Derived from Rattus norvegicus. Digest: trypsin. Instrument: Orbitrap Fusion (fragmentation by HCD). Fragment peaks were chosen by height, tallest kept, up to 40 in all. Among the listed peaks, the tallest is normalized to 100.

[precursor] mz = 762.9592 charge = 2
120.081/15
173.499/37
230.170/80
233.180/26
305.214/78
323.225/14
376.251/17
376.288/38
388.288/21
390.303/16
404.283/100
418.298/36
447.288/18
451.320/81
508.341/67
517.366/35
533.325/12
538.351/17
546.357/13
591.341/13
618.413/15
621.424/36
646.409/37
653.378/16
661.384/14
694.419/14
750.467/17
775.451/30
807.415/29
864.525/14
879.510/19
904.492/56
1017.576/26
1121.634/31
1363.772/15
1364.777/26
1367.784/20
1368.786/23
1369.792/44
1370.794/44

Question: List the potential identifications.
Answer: (tmtpro)-VLEEELGK(tmtpro)
Certainty: 99%

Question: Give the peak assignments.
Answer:
451.320	y1
508.341	y2
621.424	y3
750.467	y4
879.510	y5
1121.634	y7
404.283	b1
517.366	b2
646.409	b3
775.451	b4
904.492	b5
1017.576	b6
376.288	a1
618.413	a3
305.214	intact tag

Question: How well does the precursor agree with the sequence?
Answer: The m/z should be 762.9601 in theory, so the error is -1.2 ppm.

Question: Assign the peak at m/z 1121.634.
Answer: m/z 1121.634 is due to y7, that is, the last 7 residues (LEEELGK), charge 1+.